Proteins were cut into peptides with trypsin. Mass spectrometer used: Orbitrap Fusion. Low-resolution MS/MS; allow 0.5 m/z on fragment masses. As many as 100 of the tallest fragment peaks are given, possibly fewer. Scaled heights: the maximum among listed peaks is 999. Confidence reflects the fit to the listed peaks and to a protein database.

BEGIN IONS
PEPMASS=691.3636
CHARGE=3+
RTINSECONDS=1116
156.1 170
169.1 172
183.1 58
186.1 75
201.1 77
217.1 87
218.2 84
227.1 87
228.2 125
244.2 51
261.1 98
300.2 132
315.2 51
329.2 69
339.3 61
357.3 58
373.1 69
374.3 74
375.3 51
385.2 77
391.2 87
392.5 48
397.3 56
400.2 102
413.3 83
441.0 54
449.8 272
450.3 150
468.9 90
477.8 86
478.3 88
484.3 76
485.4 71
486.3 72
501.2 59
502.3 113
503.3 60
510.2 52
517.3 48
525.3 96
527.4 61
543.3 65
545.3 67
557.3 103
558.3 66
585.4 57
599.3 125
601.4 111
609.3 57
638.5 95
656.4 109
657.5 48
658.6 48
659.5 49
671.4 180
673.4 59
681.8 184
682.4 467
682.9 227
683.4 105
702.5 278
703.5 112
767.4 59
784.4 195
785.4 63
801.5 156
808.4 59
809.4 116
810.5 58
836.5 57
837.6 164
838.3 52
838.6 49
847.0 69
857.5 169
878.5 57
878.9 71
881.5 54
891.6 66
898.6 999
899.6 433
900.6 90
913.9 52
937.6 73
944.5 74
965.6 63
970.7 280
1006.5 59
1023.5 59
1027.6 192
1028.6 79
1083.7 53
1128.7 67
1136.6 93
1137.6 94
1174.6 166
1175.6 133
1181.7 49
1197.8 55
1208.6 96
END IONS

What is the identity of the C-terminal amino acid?
Lysine, i.e. K.

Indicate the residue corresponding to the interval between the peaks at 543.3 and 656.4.
The gap equals 113.1 and corresponds to leucine or isoleucine (L/I), which has a residue mass of 113.1.

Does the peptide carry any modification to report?
Yes: carbamidomethylation on C8.

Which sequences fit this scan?
VKEEGLQC[+57.0215]TEPVTVQINK
Estimated probability: 99%

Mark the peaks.
228.2 b_2 | 261.1 y_2 | 339.3 b_3-18 | 374.3 y_3 | 449.8 y_8(2+) | 484.3 y_4-18 | 486.3 b_4 | 502.3 y_4 | 525.3 b_5-18 | 543.3 b_5 | 601.4 y_5 | 656.4 b_6 | 657.5 b_6 M+1 | 702.5 y_6 | 703.5 y_6 M+1 | 767.4 b_7-17 | 784.4 b_7 | 785.4 b_7 M+1 | 801.5 y_7 | 881.5 y_8-17 | 898.6 y_8 | 899.6 y_8 M+1 | 944.5 b_8 | 1027.6 y_9 | 1028.6 y_9 M+1 | 1128.7 y_10 | 1174.6 b_10 | 1175.6 b_10 M+1